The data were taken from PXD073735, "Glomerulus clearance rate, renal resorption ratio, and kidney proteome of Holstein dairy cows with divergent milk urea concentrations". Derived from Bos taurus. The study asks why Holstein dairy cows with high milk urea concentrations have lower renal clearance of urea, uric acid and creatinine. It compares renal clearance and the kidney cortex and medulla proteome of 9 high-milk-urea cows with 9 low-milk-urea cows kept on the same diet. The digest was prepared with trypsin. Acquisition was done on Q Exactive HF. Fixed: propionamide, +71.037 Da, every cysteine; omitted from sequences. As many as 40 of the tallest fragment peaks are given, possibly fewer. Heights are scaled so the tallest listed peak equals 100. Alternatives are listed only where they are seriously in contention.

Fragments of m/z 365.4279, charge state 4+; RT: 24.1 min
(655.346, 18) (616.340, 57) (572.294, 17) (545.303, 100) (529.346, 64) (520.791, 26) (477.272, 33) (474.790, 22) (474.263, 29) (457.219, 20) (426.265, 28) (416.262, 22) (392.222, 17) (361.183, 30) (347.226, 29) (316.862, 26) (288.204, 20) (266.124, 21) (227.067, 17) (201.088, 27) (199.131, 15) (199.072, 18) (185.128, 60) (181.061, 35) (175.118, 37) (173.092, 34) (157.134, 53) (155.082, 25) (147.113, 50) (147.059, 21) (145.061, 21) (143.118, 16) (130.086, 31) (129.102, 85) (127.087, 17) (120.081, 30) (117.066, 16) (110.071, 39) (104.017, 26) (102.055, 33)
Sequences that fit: {"EDCSGLKEELHK": "99%"}
PTMs: only the fixed ones; Elemental formula: C60H99N17O23S; Theoretical neutral mass: 1457.6820 Da; Precursor error: +0.3 ppm; Intensity explained: 28%; Bonds covered: 6 of 11; Protein match: Glutathione-dependent dehydroascorbate reductase (LOC785216, E1BJ08); Measured neutral mass: 1457.682 Da
Annotated peaks: 129.10 is y_1-H2O, 147.11 is y_1, 110.07 is Imm-H, 477.27 is y_8 2+, 102.06 is a_1, 130.09 is y_1-NH3, 520.79 is y_9 2+, 655.35 is y_5, 227.07 is b_2-H2O, 392.22 is y_6 2+, 199.13 is y_3 2+